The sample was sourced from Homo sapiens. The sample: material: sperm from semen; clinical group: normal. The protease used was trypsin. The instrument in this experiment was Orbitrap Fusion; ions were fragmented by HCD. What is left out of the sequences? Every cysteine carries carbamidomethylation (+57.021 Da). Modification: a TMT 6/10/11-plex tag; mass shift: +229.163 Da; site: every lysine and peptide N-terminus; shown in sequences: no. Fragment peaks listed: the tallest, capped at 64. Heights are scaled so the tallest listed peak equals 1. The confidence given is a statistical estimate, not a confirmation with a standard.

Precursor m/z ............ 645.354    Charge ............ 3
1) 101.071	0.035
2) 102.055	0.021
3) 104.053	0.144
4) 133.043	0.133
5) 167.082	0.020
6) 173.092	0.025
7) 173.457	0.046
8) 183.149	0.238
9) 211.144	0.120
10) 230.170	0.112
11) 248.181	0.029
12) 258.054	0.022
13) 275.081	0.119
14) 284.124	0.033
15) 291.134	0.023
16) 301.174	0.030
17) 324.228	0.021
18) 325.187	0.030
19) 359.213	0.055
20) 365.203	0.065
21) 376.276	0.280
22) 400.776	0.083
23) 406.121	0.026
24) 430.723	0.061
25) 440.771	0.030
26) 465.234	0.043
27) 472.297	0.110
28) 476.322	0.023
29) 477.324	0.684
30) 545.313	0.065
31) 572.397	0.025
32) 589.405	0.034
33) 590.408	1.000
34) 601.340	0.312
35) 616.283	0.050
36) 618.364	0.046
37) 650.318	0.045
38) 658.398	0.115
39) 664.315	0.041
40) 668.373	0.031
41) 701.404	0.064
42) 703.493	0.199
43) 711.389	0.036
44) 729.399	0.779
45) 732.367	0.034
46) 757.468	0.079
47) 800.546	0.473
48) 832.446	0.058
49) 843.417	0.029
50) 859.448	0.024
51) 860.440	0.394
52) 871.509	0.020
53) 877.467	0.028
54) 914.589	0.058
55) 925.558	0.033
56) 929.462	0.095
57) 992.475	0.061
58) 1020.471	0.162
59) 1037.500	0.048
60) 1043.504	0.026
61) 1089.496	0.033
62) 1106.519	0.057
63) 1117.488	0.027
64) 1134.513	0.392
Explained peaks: 376.276 = y1 +K, 477.324 = y2 +T, 590.408 = y3 +I, 703.493 = y4 +I, 800.546 = y5 +P, 400.776 = y5^2, 914.589 = y6 +N, 359.213 = b1 +E, 472.297 = b2 +L, 601.340 = b3 +E, 729.399 = b4 +Q, 860.440 = b5 +M, 1020.471 = b6 +C, 1134.513 = b7 +N, 572.397 = y3-H2O, 711.389 = b4-H2O, 843.417 = b5-NH3, 1117.488 = b7-NH3, 701.404 = a4, 832.446 = a5, 992.475 = a6, 1106.519 = a7, 183.149 = int PI-CO, 211.144 = int PI, 275.081 = int CN, 324.228 = int PII, 325.187 = int NPI, 406.121 = int MCN, 101.071 = imm(Q), 102.055 = imm(E), 104.053 = imm(M), 133.043 = imm(C(cam)), 230.170 = tag ion
Best match: ELEQMCNPIITK - near certain, 99%
Elemental formula: C78[13C]8H146N18[15N]2O25S2 | Calculated monoisotopic mass: 1933.0419 Da | Explained intensity: 83% | Measured neutral mass: 1933.040 Da | Order not shown by the fragments: none